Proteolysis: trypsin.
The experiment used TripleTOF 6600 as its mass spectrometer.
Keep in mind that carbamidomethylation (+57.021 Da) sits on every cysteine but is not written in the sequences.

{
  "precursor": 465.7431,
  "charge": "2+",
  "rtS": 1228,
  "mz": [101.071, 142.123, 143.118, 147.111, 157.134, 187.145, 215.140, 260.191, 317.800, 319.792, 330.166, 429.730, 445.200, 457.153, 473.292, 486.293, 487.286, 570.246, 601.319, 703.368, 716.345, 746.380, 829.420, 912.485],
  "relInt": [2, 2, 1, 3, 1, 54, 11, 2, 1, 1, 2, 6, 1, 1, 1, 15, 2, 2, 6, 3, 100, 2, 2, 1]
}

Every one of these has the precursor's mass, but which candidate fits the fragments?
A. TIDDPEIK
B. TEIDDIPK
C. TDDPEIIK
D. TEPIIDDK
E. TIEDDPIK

Answer: A
Tally of matched b and y ions: 8 for A, 2 for B, 2 for C, 2 for D and 4 for E.

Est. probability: 0.99
Explained peaks:
y(1) +K: 147.111
y(4) +PEI: 486.293
y(5) +D: 601.319
y(6) +D: 716.345
y(7) +I: 829.420
b(2) +TI: 215.140
b(3) +D: 330.166
b(4) +D: 445.200
a(2): 187.145
internal DDPE: 457.153